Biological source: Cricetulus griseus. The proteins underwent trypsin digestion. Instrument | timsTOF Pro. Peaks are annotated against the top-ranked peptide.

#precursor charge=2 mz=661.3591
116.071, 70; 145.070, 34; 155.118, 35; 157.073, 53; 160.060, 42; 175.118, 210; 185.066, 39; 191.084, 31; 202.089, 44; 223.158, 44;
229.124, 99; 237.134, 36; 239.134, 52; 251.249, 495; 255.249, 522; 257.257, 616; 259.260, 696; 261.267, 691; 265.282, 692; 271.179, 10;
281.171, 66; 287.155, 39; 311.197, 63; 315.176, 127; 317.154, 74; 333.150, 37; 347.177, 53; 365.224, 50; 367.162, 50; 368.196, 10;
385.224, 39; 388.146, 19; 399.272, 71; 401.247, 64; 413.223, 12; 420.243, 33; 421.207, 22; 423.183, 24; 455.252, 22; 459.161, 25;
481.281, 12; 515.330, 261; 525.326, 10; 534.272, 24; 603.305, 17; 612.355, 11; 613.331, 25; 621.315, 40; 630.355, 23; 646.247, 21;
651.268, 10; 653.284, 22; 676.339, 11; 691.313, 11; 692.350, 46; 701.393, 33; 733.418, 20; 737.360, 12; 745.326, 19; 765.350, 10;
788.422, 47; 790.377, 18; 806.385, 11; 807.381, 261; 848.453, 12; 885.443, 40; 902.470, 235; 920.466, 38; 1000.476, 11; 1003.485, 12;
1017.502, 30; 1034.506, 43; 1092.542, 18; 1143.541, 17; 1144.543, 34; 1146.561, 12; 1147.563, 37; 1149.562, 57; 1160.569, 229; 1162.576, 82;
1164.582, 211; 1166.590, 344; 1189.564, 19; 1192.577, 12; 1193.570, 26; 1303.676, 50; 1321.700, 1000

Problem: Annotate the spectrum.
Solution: 175.118 y1+ +R, 515.330 y4+ +INL, 630.355 y5+ +D, 701.393 y6+ +A, 788.422 y7+ +S, 902.470 y8+ +N, 420.243 b1+ +[TMTpro]-D, 621.315 b3+ +NS, 692.350 b4+ +A, 807.381 b5+ +D, 920.466 b6+ +I, 1034.506 b7+ +N, 271.179 y2-NH3+, 385.224 y3-NH3+, 612.355 y5-H2O+, 613.331 y5-NH3+, 885.443 y8-NH3+, 603.305 b3-H2O+, 1321.700 precursor+

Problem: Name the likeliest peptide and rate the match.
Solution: [TMTpro]-DNSADINLR
Probability: 0.90
Lower-ranked matches: none

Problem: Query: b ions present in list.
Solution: b1, b3, b4, b5, b6 and b7.

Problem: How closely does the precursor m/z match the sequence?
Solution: Calculated m/z 661.3552 implies an error of +5.9 ppm.

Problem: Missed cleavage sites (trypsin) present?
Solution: No.